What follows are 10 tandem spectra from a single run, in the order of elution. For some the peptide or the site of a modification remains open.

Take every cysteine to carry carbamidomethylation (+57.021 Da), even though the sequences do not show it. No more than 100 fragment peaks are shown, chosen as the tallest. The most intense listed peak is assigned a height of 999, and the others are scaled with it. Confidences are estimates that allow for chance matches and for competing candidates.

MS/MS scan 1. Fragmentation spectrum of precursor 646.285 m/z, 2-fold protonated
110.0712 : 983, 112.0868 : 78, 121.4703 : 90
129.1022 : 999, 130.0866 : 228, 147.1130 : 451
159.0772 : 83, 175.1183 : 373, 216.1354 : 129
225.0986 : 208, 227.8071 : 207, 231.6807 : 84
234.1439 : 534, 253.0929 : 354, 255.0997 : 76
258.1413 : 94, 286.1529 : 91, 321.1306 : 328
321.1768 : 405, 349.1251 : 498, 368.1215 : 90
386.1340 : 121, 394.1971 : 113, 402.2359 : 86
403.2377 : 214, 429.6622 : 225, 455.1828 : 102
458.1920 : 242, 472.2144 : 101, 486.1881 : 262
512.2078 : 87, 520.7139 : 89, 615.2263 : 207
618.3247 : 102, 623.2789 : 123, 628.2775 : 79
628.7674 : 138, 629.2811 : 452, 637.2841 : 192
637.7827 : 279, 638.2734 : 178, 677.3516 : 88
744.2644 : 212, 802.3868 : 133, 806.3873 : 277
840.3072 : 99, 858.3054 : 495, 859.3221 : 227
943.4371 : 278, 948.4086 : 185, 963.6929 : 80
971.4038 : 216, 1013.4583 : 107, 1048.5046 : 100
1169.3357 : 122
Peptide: N(-nh3)NHHEENISSK
P(correct): 0.35
Alternatives: NN(-nh3)HHEENISSK 0.35
These differ only in where the modification sits.
Precursor neutral mass: 1290.555 Da
Peak labels, taking the likeliest candidate:
m/z 147.11: y1 +K
m/z 234.14: y2 +S
m/z 321.18: y3 +S
m/z 677.35: y6 +ENI
m/z 806.39: y7 +E
m/z 943.44: y8 +H
m/z 349.13: b3 +N(-nh3)NH
m/z 486.19: b4 +H
m/z 615.23: b5 +E
m/z 744.26: b6 +E
m/z 858.31: b7 +N
m/z 429.66: b7++
m/z 971.40: b8 +I
m/z 129.10: y1-H2O
m/z 130.09: y1-NH3
m/z 216.14: y2-H2O
m/z 840.31: b7-H2O
m/z 520.71: b9-H2O++
m/z 321.13: a3
m/z 458.19: a4
m/z 637.28: parent-H2O++
m/z 637.78: parent-NH3++
m/z 110.07: imm. H

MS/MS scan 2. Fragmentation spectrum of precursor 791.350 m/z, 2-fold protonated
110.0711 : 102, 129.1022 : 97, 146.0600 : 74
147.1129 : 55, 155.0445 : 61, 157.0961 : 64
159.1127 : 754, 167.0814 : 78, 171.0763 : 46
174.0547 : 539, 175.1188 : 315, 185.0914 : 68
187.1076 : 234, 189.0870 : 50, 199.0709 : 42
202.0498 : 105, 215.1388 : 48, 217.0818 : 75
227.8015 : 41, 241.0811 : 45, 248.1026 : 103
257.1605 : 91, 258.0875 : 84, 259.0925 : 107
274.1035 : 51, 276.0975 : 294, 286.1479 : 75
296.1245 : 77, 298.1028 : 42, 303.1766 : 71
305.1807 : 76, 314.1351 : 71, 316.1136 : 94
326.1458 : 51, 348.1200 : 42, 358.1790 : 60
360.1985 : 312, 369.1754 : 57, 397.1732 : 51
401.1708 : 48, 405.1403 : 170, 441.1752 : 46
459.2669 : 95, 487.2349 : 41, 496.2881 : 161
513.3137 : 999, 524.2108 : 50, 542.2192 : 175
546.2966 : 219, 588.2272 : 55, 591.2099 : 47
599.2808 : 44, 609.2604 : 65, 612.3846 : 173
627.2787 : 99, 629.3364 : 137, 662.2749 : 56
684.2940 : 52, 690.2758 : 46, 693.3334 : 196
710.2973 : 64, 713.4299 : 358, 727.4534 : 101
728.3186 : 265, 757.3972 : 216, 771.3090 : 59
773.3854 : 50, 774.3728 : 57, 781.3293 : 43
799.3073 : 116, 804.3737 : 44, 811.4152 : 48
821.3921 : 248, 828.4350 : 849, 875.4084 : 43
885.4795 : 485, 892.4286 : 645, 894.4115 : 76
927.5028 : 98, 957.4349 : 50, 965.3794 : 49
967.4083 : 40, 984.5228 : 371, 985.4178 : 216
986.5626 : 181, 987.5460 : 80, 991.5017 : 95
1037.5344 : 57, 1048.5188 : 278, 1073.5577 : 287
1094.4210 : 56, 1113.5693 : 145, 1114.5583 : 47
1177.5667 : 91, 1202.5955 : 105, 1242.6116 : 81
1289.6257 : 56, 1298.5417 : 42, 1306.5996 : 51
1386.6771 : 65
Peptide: GW(diox)EEGVAQM(ox)SVGQR
P(correct): 0.90
Precursor neutral mass: 1580.685 Da | Residues the ladder does not order: G1-W2
Peak labels:
m/z 175.12: y1 +R
m/z 303.18: y2 +Q
m/z 360.20: y3 +G
m/z 459.27: y4 +V
m/z 546.30: y5 +S
m/z 693.33: y6 +M(ox)
m/z 821.39: y7 +Q
m/z 892.43: y8 +A
m/z 991.50: y9 +V
m/z 1048.52: y10 +G
m/z 1177.57: y11 +E
m/z 1306.60: y12 +E
m/z 276.10: b2 +GW(diox)
m/z 405.14: b3 +E
m/z 591.21: b5 +EG
m/z 690.28: b6 +V
m/z 286.15: y2-NH3
m/z 629.34: y6-CH4SO
m/z 757.40: y7-CH4SO
m/z 804.37: y7-NH3
m/z 828.44: y8-CH4SO
m/z 875.41: y8-NH3
m/z 927.50: y9-CH4SO
m/z 984.52: y10-CH4SO
m/z 1113.57: y11-CH4SO
m/z 1242.61: y12-CH4SO
m/z 258.09: b2-H2O
m/z 248.10: a2
m/z 662.27: a6
m/z 298.10: internal EEG-H2O
m/z 316.11: internal EEG

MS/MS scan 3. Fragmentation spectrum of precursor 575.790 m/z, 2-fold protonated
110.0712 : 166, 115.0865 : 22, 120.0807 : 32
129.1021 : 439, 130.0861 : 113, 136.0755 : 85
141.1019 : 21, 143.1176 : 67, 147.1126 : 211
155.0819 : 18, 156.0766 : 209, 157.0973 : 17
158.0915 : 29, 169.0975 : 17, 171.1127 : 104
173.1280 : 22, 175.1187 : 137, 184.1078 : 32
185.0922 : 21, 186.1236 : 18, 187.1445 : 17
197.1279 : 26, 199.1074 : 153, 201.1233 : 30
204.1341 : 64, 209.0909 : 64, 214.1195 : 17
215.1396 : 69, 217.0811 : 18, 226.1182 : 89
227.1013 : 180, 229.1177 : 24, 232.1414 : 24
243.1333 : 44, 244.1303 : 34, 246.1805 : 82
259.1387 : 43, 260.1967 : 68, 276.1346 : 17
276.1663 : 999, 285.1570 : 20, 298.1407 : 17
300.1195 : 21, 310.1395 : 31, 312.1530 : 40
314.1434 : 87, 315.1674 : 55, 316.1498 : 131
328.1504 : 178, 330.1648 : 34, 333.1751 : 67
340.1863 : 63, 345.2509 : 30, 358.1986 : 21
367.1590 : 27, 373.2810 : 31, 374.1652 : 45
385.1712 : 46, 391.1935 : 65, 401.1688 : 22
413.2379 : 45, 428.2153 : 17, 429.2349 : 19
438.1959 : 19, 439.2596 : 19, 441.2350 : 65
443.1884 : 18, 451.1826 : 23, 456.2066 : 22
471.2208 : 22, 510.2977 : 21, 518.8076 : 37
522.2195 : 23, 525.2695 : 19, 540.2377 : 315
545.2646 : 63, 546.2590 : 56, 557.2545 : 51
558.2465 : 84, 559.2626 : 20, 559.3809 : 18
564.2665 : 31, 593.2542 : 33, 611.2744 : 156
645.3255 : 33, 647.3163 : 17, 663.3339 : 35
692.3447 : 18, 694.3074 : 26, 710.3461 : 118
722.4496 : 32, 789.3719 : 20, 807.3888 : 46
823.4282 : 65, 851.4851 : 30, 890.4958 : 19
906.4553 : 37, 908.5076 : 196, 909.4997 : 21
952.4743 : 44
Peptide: TPEIVAPESAH
P(correct): 0.99
Precursor neutral mass: 1149.565 Da | Residues the ladder does not order: S9-A10
Peak labels:
m/z 156.08: y1 +H
m/z 314.14: y3 +SA
m/z 443.19: y4 +E
m/z 540.24: y5 +P
m/z 611.27: y6 +A
m/z 710.35: y7 +V
m/z 823.43: y8 +I
m/z 952.47: y9 +E
m/z 525.27: y10++ +P
m/z 199.11: b2 +TP
m/z 328.15: b3 +E
m/z 441.24: b4 +I
m/z 692.34: y7-H2O
m/z 310.14: b3-H2O
m/z 906.46: b9-H2O
m/z 171.11: a2
m/z 413.24: a4
m/z 298.14: internal APE
m/z 340.19: internal PEI
m/z 385.17: internal APES
m/z 110.07: imm. H

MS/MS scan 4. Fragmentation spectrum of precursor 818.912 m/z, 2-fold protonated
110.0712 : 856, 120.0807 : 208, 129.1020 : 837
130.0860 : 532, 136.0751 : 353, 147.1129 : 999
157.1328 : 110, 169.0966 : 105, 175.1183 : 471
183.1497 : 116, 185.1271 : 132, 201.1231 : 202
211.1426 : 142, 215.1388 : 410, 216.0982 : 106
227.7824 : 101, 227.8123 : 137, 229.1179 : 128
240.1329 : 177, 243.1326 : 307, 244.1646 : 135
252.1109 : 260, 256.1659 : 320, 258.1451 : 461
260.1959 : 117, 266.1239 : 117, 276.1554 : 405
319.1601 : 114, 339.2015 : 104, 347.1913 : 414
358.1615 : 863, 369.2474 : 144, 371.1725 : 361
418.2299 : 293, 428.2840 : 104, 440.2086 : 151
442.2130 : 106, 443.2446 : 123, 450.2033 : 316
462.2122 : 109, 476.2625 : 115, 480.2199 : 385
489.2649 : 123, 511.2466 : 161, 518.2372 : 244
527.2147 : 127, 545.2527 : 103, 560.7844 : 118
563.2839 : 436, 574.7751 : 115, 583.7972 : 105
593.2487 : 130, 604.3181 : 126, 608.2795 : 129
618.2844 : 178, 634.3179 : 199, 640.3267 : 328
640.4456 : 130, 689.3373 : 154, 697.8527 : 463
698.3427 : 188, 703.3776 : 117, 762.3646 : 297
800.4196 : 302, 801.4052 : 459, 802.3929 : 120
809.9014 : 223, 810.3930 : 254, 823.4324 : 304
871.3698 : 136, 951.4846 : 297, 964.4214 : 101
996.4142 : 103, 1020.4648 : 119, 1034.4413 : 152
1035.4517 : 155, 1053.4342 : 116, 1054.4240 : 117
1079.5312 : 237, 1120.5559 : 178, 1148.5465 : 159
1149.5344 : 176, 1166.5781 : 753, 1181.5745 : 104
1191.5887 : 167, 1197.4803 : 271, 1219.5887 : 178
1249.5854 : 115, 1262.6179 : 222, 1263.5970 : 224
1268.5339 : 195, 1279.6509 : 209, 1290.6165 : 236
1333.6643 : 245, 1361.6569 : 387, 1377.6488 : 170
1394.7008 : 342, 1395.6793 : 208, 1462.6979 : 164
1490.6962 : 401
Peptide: no confident match
Precursor neutral mass: 1635.809 Da

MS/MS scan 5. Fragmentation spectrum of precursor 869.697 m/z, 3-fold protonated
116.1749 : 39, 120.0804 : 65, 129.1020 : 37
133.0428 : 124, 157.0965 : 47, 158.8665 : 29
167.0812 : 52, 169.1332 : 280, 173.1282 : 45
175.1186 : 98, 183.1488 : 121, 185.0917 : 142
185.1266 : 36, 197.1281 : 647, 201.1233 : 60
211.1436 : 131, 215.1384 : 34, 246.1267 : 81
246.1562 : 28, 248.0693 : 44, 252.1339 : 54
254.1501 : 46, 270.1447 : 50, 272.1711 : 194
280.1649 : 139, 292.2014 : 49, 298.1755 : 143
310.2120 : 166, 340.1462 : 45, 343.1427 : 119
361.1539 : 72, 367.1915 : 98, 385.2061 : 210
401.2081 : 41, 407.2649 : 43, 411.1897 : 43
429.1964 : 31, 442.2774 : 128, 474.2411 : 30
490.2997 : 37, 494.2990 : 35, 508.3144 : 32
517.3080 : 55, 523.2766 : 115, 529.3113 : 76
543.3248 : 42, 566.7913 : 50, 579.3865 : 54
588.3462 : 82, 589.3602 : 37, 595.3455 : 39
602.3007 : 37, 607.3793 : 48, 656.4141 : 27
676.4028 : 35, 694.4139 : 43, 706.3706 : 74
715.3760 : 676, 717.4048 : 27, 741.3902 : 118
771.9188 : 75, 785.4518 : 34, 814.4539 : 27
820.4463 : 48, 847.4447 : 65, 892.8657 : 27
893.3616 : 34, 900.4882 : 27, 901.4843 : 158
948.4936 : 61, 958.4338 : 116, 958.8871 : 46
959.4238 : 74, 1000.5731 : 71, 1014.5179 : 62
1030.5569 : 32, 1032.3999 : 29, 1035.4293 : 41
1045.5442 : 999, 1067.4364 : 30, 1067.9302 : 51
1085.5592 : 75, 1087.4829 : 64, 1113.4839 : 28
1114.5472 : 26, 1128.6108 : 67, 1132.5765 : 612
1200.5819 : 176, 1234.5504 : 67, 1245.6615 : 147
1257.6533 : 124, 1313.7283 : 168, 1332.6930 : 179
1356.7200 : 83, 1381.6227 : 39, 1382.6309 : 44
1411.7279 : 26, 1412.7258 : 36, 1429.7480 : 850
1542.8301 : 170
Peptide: LSCIAMM(ox)CNEFFEGCPDKEPR
P(correct): 0.45
Alternatives: LSCIAM(ox)MCNEFFEGCPDKEPR 0.45
These differ only in where the modification sits.
Precursor neutral mass: 2606.069 Da
Peak labels, taking the likeliest candidate:
m/z 175.12: y1 +R
m/z 272.17: y2 +P
m/z 401.21: y3 +E
m/z 529.31: y4 +K
m/z 741.39: y6 +PD
m/z 958.43: y8 +GC
m/z 1087.48: y9 +E
m/z 1234.55: y10 +F
m/z 1381.62: y11 +F
m/z 892.87: y14++ +CNE
m/z 1067.44: y17++ +AMM(ox)
m/z 201.12: b2 +LS
m/z 361.15: b3 +C
m/z 474.24: b4 +I
m/z 1035.43: y17-CH4SO++
m/z 343.14: b3-H2O
m/z 173.13: a2
m/z 120.08: imm. F
m/z 133.04: imm. C(cam)
m/z 893.36: y14++ iso1
m/z 1067.93: y17++ iso1
m/z 1382.63: y11 iso1

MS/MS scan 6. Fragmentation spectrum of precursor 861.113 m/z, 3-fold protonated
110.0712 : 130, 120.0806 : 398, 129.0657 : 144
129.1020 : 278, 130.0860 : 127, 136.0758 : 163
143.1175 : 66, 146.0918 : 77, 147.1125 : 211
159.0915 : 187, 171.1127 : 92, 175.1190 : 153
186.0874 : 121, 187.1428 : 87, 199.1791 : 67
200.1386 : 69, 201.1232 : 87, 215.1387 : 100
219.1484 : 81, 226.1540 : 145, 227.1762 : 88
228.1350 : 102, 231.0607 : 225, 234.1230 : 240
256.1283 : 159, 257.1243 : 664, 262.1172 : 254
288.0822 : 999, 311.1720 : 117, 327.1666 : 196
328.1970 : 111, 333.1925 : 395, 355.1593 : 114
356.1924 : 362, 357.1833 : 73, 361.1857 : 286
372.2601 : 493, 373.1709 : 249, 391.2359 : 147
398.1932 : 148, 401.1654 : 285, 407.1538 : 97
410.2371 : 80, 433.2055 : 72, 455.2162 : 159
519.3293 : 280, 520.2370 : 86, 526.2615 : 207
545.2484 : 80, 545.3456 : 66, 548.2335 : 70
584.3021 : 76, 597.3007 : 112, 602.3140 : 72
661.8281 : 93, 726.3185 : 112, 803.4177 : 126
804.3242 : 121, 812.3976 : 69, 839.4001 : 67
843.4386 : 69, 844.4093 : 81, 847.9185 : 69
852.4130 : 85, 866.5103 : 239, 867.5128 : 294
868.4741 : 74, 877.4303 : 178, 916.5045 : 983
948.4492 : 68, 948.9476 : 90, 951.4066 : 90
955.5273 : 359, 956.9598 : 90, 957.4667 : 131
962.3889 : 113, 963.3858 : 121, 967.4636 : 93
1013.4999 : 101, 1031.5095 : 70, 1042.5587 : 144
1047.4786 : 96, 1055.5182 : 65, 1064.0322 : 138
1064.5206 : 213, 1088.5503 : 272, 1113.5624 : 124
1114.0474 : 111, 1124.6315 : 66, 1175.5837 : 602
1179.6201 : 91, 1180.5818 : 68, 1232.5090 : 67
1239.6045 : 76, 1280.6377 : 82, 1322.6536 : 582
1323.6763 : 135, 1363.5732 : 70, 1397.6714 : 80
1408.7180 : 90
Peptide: AGQVVTIW(diox)ASGAGATHSPPTDLVWK
P(correct): 0.90
Precursor neutral mass: 2580.317 Da | Residues the ladder does not order: A1-G2, S10-A12, G13-T15, P18-D21, L22-V23
Peak labels:
m/z 147.11: y1 +K
m/z 333.19: y2 +W
m/z 545.35: y4 +LV
m/z 955.53: y8
m/z 1042.56: y9 +S
m/z 1179.62: y10 +H
m/z 1408.72: y13 +GAT
m/z 812.40: y16++ +SGA
m/z 847.92: y17++ +A
m/z 956.96: y18++ +W(diox)
m/z 1013.50: y19++ +I
m/z 1064.03: y20++ +T
m/z 1113.56: y21++ +V
m/z 129.07: b2 +AG
m/z 257.12: b3 +Q
m/z 356.19: b4 +V
m/z 129.10: y1-H2O
m/z 130.09: y1-NH3
m/z 803.42: y16-H2O++
m/z 839.40: y17-NH3++
m/z 948.45: y18-NH3++
m/z 1055.52: y20-NH3++
m/z 328.20: a4
m/z 186.09: internal GAG
m/z 433.21: internal TIW(diox)
m/z 110.07: imm. H
m/z 159.09: imm. W
m/z 948.95: y18-NH3++ iso1
m/z 957.47: y18++ iso1

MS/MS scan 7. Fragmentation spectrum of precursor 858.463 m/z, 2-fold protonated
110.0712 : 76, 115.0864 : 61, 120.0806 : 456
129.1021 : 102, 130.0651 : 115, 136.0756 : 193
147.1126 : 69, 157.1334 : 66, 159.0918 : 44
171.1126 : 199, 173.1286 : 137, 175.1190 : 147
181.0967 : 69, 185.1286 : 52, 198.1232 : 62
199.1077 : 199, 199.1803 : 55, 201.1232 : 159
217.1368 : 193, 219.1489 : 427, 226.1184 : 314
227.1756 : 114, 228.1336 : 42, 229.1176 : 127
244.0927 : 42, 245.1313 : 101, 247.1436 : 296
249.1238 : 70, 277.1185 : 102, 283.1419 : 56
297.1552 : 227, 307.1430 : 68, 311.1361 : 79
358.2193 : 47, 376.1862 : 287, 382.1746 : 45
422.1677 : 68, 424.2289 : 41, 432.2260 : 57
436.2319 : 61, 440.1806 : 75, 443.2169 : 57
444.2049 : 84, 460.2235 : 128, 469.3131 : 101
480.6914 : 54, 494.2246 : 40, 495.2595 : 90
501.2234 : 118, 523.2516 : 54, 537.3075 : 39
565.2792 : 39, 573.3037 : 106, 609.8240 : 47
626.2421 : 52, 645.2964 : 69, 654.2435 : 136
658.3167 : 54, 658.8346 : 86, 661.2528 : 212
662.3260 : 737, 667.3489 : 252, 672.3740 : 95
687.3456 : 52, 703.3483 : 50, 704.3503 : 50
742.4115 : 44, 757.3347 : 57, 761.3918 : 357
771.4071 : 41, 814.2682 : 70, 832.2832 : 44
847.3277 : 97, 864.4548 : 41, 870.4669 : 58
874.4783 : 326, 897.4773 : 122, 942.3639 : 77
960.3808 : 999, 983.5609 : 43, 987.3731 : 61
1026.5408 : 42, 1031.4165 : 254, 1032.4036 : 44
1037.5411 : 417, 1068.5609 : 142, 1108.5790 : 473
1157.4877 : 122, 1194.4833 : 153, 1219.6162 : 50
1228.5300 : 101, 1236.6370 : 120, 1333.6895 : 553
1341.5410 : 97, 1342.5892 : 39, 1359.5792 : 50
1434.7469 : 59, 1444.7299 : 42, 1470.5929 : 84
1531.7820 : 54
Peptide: LAPTPQAYLVPENFR
P(correct): 0.99
Precursor neutral mass: 1714.911 Da | Residues the ladder does not order: L1-A2, P11-E12, N13-F14
Peak labels:
m/z 175.12: y1 +R
m/z 436.23: y3 +NF
m/z 662.33: y5 +PE
m/z 761.39: y6 +V
m/z 874.48: y7 +L
m/z 1037.54: y8 +Y
m/z 1108.58: y9 +A
m/z 1236.64: y10 +Q
m/z 1333.69: y11 +P
m/z 667.35: y11++
m/z 1434.75: y12 +T
m/z 1531.78: y13 +P
m/z 185.13: b2 +LA
m/z 645.30: y5-NH3
m/z 1219.62: y10-NH3
m/z 658.83: y11-NH3++
m/z 157.13: a2
m/z 297.16: internal PQA
m/z 495.26: internal PTPQA
m/z 573.30: internal PQAYL
m/z 658.32: internal PTPQAY
m/z 672.37: internal PQAYLV
m/z 120.08: imm. F
m/z 136.08: imm. Y

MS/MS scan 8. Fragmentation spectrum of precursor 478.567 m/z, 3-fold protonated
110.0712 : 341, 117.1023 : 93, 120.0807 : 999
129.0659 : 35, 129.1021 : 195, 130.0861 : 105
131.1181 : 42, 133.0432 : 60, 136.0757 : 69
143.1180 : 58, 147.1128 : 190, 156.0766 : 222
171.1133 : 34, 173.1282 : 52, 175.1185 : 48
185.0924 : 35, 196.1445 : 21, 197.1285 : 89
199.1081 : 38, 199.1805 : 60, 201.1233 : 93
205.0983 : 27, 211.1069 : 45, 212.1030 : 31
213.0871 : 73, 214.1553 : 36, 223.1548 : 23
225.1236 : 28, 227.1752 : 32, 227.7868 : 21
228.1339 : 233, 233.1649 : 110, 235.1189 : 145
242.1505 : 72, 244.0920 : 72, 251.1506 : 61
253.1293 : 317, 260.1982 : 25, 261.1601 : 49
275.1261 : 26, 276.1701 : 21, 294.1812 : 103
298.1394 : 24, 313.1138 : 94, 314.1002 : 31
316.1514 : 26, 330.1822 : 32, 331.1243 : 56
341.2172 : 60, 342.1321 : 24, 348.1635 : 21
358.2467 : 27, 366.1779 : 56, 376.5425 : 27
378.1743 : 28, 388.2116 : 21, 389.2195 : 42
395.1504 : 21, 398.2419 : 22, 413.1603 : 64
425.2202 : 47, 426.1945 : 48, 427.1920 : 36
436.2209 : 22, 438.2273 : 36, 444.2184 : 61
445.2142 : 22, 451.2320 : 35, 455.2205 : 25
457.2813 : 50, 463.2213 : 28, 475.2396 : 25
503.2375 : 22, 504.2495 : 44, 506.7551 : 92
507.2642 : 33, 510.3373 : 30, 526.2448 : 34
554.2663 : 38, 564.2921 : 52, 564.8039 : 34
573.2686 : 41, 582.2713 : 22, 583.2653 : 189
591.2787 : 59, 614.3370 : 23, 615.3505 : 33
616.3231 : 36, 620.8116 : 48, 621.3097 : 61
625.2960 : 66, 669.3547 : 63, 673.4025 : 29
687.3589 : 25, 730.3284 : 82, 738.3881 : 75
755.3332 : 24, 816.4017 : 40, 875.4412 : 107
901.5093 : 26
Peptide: FIQDSIFGLCPH
P(correct): 0.99
Precursor neutral mass: 1432.679 Da | Residues the ladder does not order: F1-I2
Peak labels:
m/z 156.08: y1 +H
m/z 253.13: y2 +P
m/z 413.16: y3 +C
m/z 526.24: y4 +L
m/z 583.27: y5 +G
m/z 730.33: y6 +F
m/z 261.16: b2 +FI
m/z 389.22: b3 +Q
m/z 504.25: b4 +D
m/z 591.28: b5 +S
m/z 235.12: y2-H2O
m/z 395.15: y3-H2O
m/z 573.27: b5-H2O
m/z 233.16: a2
m/z 298.14: internal DSI-H2O
m/z 313.11: internal QDS-H2O
m/z 316.15: internal DSI
m/z 331.12: internal QDS
m/z 463.22: internal DSIF
m/z 110.07: imm. H
m/z 120.08: imm. F
m/z 133.04: imm. C(cam)

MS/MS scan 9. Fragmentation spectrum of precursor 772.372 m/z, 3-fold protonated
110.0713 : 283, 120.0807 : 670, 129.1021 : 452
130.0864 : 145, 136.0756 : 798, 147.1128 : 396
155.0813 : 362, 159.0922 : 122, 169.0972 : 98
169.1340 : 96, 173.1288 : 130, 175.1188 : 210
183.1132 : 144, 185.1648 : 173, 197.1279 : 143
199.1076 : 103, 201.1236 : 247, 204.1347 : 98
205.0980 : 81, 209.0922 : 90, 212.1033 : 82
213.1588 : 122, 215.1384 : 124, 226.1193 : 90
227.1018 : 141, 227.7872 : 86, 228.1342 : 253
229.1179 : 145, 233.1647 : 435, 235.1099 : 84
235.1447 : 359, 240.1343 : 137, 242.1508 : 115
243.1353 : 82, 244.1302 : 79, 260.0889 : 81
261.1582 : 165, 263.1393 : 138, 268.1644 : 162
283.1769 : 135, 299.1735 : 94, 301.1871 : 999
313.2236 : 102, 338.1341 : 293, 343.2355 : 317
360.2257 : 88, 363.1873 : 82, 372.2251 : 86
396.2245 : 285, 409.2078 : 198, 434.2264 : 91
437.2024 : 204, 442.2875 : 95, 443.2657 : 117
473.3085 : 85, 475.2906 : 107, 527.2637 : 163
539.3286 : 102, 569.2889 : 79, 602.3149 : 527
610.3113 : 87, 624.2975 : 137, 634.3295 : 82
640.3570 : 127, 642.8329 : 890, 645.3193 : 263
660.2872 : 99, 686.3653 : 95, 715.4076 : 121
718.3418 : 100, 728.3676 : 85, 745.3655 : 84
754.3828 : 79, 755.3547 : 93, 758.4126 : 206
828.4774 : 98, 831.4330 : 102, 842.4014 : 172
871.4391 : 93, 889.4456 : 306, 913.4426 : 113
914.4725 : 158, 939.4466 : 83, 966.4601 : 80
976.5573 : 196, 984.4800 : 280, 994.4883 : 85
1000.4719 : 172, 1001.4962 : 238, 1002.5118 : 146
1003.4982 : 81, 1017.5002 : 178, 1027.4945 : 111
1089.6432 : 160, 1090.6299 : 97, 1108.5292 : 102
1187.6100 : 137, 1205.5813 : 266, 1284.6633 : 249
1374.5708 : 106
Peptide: VYEGSILEADCDILIPAASEK plus a sodium ion in place of a proton (+21.982 Da), site not determined
P(correct): 0.90
Precursor neutral mass: 2314.094 Da
Peak labels:
m/z 147.11: y1 +K
m/z 363.19: y3 +SE
m/z 434.23: y4 +A
m/z 602.31: y6 +PA
m/z 715.41: y7 +I
m/z 828.48: y8 +L
m/z 1108.53: y20++
m/z 263.14: b2 +VY
m/z 913.44: b8
m/z 984.48: b9 +A
m/z 1374.57: b12 +DCD
m/z 129.10: y1-H2O
m/z 130.09: y1-NH3
m/z 244.13: y5-H2O++
m/z 966.46: b9-H2O
m/z 235.14: a2
m/z 136.08: imm. Y

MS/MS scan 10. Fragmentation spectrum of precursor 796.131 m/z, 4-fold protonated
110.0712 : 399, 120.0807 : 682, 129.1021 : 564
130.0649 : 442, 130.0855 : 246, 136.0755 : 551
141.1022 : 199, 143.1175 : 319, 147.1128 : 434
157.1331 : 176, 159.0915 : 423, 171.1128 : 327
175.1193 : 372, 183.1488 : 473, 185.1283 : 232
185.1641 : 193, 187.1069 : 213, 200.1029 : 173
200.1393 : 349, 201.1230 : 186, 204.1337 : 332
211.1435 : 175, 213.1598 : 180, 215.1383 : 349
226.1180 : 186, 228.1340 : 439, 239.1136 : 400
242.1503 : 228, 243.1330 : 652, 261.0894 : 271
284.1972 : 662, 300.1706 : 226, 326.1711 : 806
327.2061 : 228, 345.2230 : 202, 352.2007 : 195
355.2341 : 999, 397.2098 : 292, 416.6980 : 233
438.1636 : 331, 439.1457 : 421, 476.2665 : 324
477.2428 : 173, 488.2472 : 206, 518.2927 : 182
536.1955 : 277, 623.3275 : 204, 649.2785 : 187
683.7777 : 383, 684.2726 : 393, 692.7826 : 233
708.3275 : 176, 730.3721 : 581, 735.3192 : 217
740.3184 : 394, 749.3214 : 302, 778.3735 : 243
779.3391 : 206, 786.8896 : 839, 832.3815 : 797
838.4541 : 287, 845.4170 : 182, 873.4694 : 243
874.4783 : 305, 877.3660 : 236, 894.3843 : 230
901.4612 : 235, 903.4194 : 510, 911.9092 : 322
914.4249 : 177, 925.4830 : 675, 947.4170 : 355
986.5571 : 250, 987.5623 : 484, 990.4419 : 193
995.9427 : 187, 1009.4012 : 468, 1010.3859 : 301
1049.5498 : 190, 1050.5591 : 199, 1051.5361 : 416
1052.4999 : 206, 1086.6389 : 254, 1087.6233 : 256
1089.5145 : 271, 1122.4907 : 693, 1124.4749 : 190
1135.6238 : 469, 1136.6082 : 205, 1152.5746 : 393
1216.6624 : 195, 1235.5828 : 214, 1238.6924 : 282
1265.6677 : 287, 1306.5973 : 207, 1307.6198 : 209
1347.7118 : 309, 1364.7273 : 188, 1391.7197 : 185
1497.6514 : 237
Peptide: ENEEHHYINMSLPIDAVVSVAPEESWGK as its M+1 isotope
P(correct): 0.90
Precursor neutral mass: 3180.495 Da (M+1 peak) | Residues the ladder does not order: E1-M10, P13-D15, S19-V20, S25-W26
Peak labels:
m/z 147.11: y1 +K
m/z 204.13: y2 +G
m/z 477.24: y4 +SW
m/z 735.32: y6 +EE
m/z 832.38: y7 +P
m/z 416.70: y7++
m/z 903.42: y8 +A
m/z 1089.51: y10 +SV
m/z 649.28: b10++
m/z 692.78: b11++ +S
m/z 1497.65: b12 +L
m/z 749.32: b12++
m/z 911.91: b15++ +PID
m/z 947.42: b16++ +A
m/z 129.10: y1-H2O
m/z 130.09: y1-NH3
m/z 187.11: y2-NH3
m/z 683.78: b11-H2O++
m/z 684.27: b11-NH3++
m/z 740.32: b12-H2O++
m/z 326.17: internal PID
m/z 397.21: internal PIDA
m/z 110.07: imm. H
m/z 136.08: imm. Y
m/z 159.09: imm. W

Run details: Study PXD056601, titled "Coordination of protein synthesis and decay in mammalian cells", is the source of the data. Species of origin: Mus musculus. The study asks how changes in global protein synthesis rates alter protein degradation and dilution rates in mammalian cells. It combines live-cell imaging and modelling with label-free proteomics of mouse fibroblasts (NIH/3T3) and mouse embryonic stem cells (CGR8) treated with cycloheximide or DMSO vehicle. Digestion enzyme: trypsin. Fragment spectra were generated by HCD and measured on Orbitrap Exploris 480.